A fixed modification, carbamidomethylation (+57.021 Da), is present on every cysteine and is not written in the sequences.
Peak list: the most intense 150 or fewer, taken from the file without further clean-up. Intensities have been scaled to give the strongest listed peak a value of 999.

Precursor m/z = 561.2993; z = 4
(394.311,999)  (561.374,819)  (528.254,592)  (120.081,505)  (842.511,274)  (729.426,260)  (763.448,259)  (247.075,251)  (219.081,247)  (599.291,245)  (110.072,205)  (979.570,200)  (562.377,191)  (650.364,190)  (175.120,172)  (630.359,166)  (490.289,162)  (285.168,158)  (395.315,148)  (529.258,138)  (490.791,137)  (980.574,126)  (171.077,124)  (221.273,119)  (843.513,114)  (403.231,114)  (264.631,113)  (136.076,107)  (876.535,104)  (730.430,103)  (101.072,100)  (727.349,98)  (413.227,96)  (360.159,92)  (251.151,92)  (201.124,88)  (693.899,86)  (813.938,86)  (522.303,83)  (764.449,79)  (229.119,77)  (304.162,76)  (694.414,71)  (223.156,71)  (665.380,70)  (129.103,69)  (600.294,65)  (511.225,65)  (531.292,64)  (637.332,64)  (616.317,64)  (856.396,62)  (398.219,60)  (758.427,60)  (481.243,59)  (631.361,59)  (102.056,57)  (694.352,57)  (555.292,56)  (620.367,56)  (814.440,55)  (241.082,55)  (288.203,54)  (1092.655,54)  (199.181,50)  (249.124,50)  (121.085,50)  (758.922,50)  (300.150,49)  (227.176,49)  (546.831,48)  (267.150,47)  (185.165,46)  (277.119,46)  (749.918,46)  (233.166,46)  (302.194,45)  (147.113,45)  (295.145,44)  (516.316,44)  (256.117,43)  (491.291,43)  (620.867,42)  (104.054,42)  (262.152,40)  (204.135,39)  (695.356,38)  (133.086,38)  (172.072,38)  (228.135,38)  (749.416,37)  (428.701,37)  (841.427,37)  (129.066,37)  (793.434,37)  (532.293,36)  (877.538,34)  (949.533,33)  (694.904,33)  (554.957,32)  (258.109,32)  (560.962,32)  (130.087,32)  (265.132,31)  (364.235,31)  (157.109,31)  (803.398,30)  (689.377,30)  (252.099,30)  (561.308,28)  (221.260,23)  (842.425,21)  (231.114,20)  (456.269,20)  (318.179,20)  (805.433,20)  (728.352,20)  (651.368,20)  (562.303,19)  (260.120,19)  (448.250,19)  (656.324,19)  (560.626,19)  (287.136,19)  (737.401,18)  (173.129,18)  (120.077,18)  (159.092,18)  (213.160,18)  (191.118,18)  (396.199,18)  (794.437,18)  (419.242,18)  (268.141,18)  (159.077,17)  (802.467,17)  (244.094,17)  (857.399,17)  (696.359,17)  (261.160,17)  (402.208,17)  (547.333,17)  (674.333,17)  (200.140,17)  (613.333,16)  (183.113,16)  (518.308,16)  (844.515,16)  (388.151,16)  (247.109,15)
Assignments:
175.12 y1 +R
304.16 y2 +E
403.23 y3 +V
516.32 y4 +L
630.36 y5 +N
729.43 y6 +V
842.51 y7 +L
979.57 y8 +H
490.29 y8^2+
1092.66 y9 +L
546.83 y9^2+
620.37 y10^2+ +F
693.90 y11^2+ +F
758.43 y12^2+ +E
285.17 b2 +RQ
413.23 b3 +Q
528.25 b4 +D
264.63 b4^2+
599.29 b5 +A
300.15 b5^2+
727.35 b6 +Q
856.40 b7 +E
428.70 b7^2+
157.11 y1-18
287.14 y2-17
613.33 y5-17
749.42 y12-18^2+
813.94 y13-17^2+
268.14 b2-17
396.20 b3-17
511.23 b4-17
256.12 b4-17^2+
185.17 int LV-28
200.14 int NL-28
201.12 int VE-28
213.16 int LV
223.16 int LH-28
228.14 int NL
229.12 int VE
233.17 int FL-28
244.09 int QD
249.12 int EF-28
251.15 int LH
258.11 int QE
261.16 int FL
267.15 int FF-28
277.12 int EF
295.15 int FF
364.24 int LHL
398.22 int FLH
101.07 Q immonium
102.06 E immonium
110.07 H immonium
120.08 F immonium
121.09 F immonium isotope
265.13 b4^2+ isotope
490.79 y8^2+ isotope
491.29 y8^2+ 2nd isotope
529.26 b4 isotope
547.33 y9^2+ isotope
600.29 b5 isotope
620.87 y10^2+ isotope
631.36 y5 isotope
728.35 b6 isotope
730.43 y6 isotope
749.92 y12-18^2+ isotope
758.92 y12^2+ isotope
814.44 y13-17^2+ isotope
843.51 y7 isotope
844.52 y7 2nd isotope
857.40 b7 isotope
980.57 y8 isotope
Top hit: RQQDAQEFFLHLVNLVER 99%
PTMs: none | Theoretical neutral mass: 2241.1654 Da | Error: +1.2 ppm | From protein: Ubiquitin carboxyl-terminal hydrolase 13 (USP13, Q92995) | Observed mass: 2241.168 Da | Order not fixed by the main ion series: R1-Q2

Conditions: Sample organism: Homo sapiens. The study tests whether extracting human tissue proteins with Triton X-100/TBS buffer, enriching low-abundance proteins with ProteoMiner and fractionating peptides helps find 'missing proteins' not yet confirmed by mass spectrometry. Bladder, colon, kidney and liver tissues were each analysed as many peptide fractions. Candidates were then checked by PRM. Recorded for this sample: material: bladder tissue; method: LC-MS/MS, Q Exactive HF. The spectra were recorded with HCD fragmentation.